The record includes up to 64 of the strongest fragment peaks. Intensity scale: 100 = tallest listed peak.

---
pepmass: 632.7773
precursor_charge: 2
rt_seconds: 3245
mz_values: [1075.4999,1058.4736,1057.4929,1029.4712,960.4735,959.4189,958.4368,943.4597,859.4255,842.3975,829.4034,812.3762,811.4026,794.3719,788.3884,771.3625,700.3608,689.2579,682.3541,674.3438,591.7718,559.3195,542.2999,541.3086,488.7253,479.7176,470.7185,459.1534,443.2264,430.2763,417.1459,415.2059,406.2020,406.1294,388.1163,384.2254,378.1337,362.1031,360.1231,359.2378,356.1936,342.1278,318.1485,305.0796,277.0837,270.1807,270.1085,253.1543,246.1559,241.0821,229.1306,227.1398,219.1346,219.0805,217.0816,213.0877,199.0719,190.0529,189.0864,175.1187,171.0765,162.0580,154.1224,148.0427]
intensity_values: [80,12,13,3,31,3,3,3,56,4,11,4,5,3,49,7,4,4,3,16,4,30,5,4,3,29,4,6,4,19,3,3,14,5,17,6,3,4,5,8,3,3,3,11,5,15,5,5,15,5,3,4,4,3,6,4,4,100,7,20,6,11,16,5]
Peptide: [Acetyl]-M[Oxidation]DTANDEALAR
Conf.: 0.99
Theoretical neutral mass: 1263.5401 Da
Error: -0.1 ppm
Matched intensity: 73%
Bond coverage: 10 of 10
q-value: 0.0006
From protein: MPN domain-containing protein (CHLRE_03g176651v5, A0A2K3DXF9)
Fragment assignments: 190.05 b1, 1075.50 y10, 859.43 y8, 788.39 y7, 960.47 y9, 559.32 y5, 175.12 y1, 430.28 y4, 388.12 b3-H2O, 674.34 y6, 246.16 y2, 1057.49 y10-H2O, 1058.47 y10-NH3, 162.06 a1, 305.08 b2, 359.24 y3, 771.36 y7-NH3, 189.09 internal DT-CO, 217.08 internal DT, 459.15 b4-H2O, 277.08 a2, 241.08 b2-CH4SO, 406.13 b3, 199.07 internal DT-H2O, 541.31 y5-H2O, 842.40 y8-NH3, 229.13 y2-NH3, 342.13 b3-CH4SO, 378.13 a3

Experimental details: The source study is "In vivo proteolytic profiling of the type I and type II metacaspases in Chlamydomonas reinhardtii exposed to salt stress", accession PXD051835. Sample origin: Chlamydomonas reinhardtii. Sample details: material: cells; extract: N-terminal peptides enriched by strong cation exchange; mix: wild type (light label) and metacaspase mutant (heavy label). The digest was prepared with trypsin. Acquisition: HCD on Q Exactive HF.